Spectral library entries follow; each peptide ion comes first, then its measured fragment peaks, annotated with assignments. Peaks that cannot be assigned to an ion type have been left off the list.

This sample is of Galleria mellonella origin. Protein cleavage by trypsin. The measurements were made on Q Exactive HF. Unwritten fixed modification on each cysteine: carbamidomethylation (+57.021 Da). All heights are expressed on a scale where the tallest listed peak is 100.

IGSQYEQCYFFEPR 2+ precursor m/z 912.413
m/z: 272.172 | y: 100 | label: y_2
m/z: 1438.614 | y: 71 | label: y_10
m/z: 1275.554 | y: 69 | label: y_9
m/z: 1146.506 | y: 55 | label: y_8
m/z: 1018.448 | y: 51 | label: y_7
m/z: 695.355 | y: 36 | label: y_5
m/z: 548.286 | y: 35 | label: y_4
m/z: 401.216 | y: 21 | label: y_3
m/z: 273.120 | y: 18 | label: int(GSQ)
m/z: 255.147 | y: 12 | label: y_2-NH3
m/z: 1549.643 | y: 11 | label: y_11-NH3
m/z: 368.194 | y: 11 | label: b_4-H2O
m/z: 255.110 | y: 11 | label: int(GSQ-H2O)
m/z: 386.205 | y: 11 | label: b_4
Posterior probability: 0.99

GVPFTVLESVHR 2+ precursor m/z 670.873
m/z: 940.523 | y: 100 | label: y_8
m/z: 740.405 | y: 76 | label: y_6
m/z: 217.134 | y: 66 | label: int(PF-CO)
m/z: 839.475 | y: 51 | label: y_7
m/z: 627.322 | y: 45 | label: y_5
m/z: 245.129 | y: 43 | label: int(PF)
m/z: 1087.593 | y: 37 | label: y_9
m/z: 498.280 | y: 34 | label: y_4
m/z: 592.825 | y: 31 | label: y_10²⁺
m/z: 346.177 | y: 31 | label: int(PFT)
m/z: 1184.649 | y: 22 | label: y_10
m/z: 328.167 | y: 21 | label: int(PFT-H2O)
m/z: 584.320 | y: 20 | label: b_11²⁺ 13C
m/z: 583.820 | y: 15 | label: b_11²⁺
m/z: 445.243 | y: 10 | label: int(VPFT)
m/z: 535.293 | y: 8 | label: y_9-H2O²⁺
m/z: 312.178 | y: 7 | label: y_2
m/z: 544.802 | y: 7 | label: y_9²⁺ 13C
m/z: 544.301 | y: 7 | label: y_9²⁺
m/z: 249.124 | y: 7 | label: int(FT)
m/z: 411.245 | y: 6 | label: y_3
m/z: 201.124 | y: 5 | label: int(TV)
m/z: 217.083 | y: 5 | label: int(ES)
m/z: 470.766 | y: 5 | label: y_8²⁺
Posterior probability: 0.99